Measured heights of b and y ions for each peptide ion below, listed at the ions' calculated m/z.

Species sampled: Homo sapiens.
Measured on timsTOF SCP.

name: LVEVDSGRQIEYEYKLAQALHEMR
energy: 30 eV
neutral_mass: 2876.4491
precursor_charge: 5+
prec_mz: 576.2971
mz: [286.63,306.16,342.20,435.20,442.72,478.24,534.78,572.26,643.33,685.35,756.38,884.44,955.48]
intensity: [100,76,53,71,64,22,83,43,46,51,48,28,27]
assignment: ["y4^2","y2","b3","y3","y7^2","y8^2","y9^2","y4","b6","y5","y6","y7","y8"]

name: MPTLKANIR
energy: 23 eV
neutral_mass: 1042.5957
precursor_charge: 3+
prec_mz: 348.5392
mz: [288.20,402.25,408.26,473.28,601.38,714.46,815.51]
intensity: [14,38,46,38,100,40,23]
assignment: ["y2","y3","y7^2","y4","y5","y6","y7"]

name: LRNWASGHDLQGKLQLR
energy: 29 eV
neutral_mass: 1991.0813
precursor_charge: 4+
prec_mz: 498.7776
mz: [270.19,288.20,384.24,416.26,461.74,519.25,529.35,570.31,575.79,604.35,632.86,639.82,641.35,657.44,668.33,714.46,728.38,732.38,785.41,842.52,955.60,1070.63]
intensity: [24,40,45,84,54,48,100,22,84,27,39,35,49,15,39,53,20,25,30,42,30,41]
assignment: ["b2","y2","b3","y3","b8^2","b9^2","y4","b4","b10^2","y10^2","y11^2","b11^2","b5","y5","b12^2","y6","b6","b13^2","b7","y7","y8","y9"]

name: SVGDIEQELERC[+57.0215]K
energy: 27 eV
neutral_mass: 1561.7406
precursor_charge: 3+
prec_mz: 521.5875
mz: [463.24,592.29,688.83,705.37,738.36,834.41]
intensity: [100,23,37,19,31,55]
assignment: ["y3","y4","y11^2","y5","y12^2","y6"]

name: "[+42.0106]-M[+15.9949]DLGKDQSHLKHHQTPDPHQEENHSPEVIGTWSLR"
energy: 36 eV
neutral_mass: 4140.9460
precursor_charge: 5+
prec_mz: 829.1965
mz: [305.08,535.73,561.31,579.32,622.84,656.32,662.36,718.31,719.38,812.91,832.47,857.41,931.54,1013.97,1060.58,1157.63]
intensity: [46,55,54,93,73,53,46,37,100,7,38,56,55,45,33,35]
assignment: ["b2","b9^2","y4","y10^2","y11^2","b11^2","y5","b6","y6","y14^2","y7","b14^2","y8","b17^2","y9","y10"]

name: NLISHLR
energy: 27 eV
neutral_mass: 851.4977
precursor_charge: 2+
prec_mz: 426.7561
mz: [288.20,341.22,425.26,512.29,625.38,738.46]
intensity: [28,28,54,100,73,13]
assignment: ["y2","b3","y3","y4","y5","y6"]

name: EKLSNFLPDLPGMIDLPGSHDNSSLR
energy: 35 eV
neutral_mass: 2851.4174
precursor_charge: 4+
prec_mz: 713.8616
mz: [258.14,535.25,576.31,591.80,649.31,656.35,691.34,705.85,719.37,771.37,799.88,828.40,848.41,1044.54,1069.50]
intensity: [93,71,79,100,85,59,38,66,46,28,74,41,40,50,54]
assignment: ["b2","y10^2","y5","y11^2","y12^2","b12^2","y6","y13^2","b6","y14^2","y15^2","y7","y16^2","b9","y10"]

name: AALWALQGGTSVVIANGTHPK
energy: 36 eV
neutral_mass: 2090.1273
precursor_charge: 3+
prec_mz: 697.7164
mz: [270.15,362.69,381.22,442.24,513.28,626.37,653.34,724.37,789.93,811.45,825.45,837.46,918.49,936.53,969.52,1035.59]
intensity: [62,100,75,54,61,27,75,76,54,91,75,66,63,58,29,62]
assignment: ["y5^2","y7^2","y3","b4","b5","b6","y6","y7","y16^2","b8","y17^2","y8","y18^2","y9","b10","y10"]

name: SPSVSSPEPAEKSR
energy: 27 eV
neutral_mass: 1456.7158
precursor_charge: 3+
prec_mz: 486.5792
mz: [262.15,272.12,344.19,371.19,390.25,408.71,457.24,458.22,500.76,519.29,544.27,545.26,590.33,593.81,637.32,642.31,687.38,771.35,816.42,913.47,1000.51,1087.54]
intensity: [46,58,39,54,18,51,36,28,16,41,48,39,28,71,56,59,100,26,22,44,25,12]
assignment: ["y2","b3","y6^2","b4","y3","y7^2","y8^2","b5","y9^2","y4","y10^2","b6","y5","y11^2","y12^2","b7","y6","b8","y7","y8","y9","y10"]